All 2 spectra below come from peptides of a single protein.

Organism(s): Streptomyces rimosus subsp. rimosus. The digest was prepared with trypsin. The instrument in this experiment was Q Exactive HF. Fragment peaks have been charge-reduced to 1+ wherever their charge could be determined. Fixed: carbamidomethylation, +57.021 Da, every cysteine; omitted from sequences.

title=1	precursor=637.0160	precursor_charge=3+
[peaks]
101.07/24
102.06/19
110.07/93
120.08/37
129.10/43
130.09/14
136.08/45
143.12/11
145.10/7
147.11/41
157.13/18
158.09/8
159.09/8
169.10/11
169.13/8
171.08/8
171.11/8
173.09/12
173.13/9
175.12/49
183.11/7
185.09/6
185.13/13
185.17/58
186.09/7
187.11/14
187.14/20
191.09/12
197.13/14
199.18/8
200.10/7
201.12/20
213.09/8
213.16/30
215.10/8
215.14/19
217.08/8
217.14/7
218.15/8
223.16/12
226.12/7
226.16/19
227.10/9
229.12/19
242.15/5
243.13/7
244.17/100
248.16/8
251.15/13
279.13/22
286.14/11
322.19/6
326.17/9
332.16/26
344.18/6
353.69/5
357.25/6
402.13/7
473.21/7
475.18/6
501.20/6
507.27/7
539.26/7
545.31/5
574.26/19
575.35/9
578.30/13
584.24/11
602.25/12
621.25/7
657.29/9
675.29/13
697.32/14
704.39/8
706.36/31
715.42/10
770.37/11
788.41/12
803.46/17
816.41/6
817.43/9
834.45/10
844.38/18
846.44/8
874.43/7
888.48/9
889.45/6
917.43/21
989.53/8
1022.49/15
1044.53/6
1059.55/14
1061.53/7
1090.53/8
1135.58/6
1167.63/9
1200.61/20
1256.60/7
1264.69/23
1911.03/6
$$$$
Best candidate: ALHGQAQLTSVVEVDITK (0.99)
Matched peaks: immonium Q (101.07), immonium E (102.06), immonium H (110.07), y1-18 (129.10), y1-17 (130.09), y1 (147.11), a2 (157.13), b2 (185.13), y2 (248.16), b3 (322.19), y6-17(2+) (344.18), b7(2+) (353.69), b5 (507.27), y5 (575.35), b6 (578.30), y6 (704.39), b7 (706.36), y7 (803.46), b10-18 (989.53)

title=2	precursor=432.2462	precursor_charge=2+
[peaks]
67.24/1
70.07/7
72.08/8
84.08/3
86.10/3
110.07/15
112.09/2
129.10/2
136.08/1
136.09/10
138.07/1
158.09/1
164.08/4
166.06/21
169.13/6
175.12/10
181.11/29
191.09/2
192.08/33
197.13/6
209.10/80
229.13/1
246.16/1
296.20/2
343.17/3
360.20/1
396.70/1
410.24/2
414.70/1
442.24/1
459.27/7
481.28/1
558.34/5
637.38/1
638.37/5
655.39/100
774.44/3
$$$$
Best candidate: AHPVVNAR (0.99)
Matched peaks: immonium P (70.07), immonium V (72.08), immonium H (110.07), immonium R-17 (112.09), y1-17 (158.09), PV-28 internal (169.13), y1 (175.12), a2 (181.11), PV internal (197.13), b2 (209.10), y2-17 (229.13), y2 (246.16), PVV internal (296.20), y3-17 (343.17), y3 (360.20), PVVN internal (410.24), y4-17 (442.24), y4 (459.27), PVVNA internal (481.28), y5 (558.34), y6-17 (638.37), y6 (655.39)

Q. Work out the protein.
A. Dihydrolipoamide acetyltransferase component of pyruvate dehydrogenase complex (dlaT, A0ABY3Z7Y8).

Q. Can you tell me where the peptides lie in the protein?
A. ALHGQAQLTSVVEVDITK (391-408), AHPVVNAR (444-451).

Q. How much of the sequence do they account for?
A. They cover 26 of 609 residues (4%).